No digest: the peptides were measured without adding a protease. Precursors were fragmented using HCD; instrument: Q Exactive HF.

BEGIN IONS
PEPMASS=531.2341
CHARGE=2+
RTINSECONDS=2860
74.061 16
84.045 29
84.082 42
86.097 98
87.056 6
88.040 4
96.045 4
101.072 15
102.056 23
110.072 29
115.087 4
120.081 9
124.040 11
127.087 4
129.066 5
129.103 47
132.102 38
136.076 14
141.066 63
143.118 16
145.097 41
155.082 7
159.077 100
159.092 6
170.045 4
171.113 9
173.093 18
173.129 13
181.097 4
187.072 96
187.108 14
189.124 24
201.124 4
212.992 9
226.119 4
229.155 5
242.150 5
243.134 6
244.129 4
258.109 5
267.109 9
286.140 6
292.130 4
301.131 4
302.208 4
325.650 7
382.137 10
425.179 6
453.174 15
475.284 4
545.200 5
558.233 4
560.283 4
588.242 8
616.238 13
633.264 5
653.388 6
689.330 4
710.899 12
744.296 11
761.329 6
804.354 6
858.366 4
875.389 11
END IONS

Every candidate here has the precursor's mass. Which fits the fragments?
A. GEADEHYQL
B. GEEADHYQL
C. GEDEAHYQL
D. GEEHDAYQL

Candidate A.

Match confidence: 0.99
Annotation: 84.045 (imm E-H2O), 86.097 (imm L/I), 88.040 (imm D), 101.072 (imm Q), 102.056 (imm E), 110.072 (imm H), 132.102 (y1), 136.076 (imm Y), 159.077 (a2), 187.072 (b2), 242.150 (y2-H2O), 243.134 (y2-NH3), 258.109 (b3), 267.109 (int EH), 292.130 (int YQ), 301.131 (int HY), 382.137 (int DEH), 453.174 (int ADEH), 545.200 (int DEHY), 558.233 (int EHYQ), 560.283 (y4), 689.330 (y5), 804.354 (y6), 858.366 (y7-NH3), 875.389 (y7)